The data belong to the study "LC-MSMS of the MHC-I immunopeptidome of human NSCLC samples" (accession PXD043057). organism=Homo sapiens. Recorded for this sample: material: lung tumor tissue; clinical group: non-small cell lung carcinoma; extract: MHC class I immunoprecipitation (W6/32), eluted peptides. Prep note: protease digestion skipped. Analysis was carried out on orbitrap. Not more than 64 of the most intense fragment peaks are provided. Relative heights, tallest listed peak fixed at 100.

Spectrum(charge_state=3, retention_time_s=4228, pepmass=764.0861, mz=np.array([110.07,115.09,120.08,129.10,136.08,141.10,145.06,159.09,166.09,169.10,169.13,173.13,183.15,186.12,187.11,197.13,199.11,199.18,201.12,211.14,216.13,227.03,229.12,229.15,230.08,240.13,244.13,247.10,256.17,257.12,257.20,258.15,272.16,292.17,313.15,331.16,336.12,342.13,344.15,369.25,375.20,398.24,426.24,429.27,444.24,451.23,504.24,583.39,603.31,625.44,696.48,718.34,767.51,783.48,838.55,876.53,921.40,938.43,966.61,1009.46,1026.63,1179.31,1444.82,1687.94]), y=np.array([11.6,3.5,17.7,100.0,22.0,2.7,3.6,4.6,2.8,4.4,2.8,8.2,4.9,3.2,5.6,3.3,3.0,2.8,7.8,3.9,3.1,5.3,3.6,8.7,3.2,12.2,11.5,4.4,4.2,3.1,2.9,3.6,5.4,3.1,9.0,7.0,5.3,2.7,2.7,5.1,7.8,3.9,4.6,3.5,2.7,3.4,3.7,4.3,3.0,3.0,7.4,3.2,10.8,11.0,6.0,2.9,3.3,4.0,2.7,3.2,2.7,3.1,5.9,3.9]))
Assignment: SGVSLAALKKALAAAGYDVEKNN
Estimated probability: 99%
Competing matches: none close
Elemental formula: C100H168N28O33
Calculated monoisotopic mass: 2289.2329 Da
Mass error: +1.6 ppm
Intensity explained: 30%
Bond coverage: 12 of 22
Neutral mass: 2289.236 Da
Residues whose order the peaks leave open: S1-G2, A6-A11, L12-A14, G16-Y17
Ion assignments: y2 = 247.10; y3 = 375.20; y4 = 504.24; y5 = 603.31; y6 = 718.34; y8 = 938.43; y9 = 1009.46; b2 = 145.06; b3 = 244.13; b4 = 331.16; b5 = 444.24; b11 = 1026.63; b18 = 1687.94; y2-NH3 = 230.08; y8-NH3 = 921.40; b4-H2O = 313.15; b5-H2O = 426.24; a3 = 216.13; int(LAA) = 256.17; int(SLA) = 272.16; int(GYD) = 336.12; int(DVE) = 344.15; int(LAAL) = 369.25; immonium Y = 136.08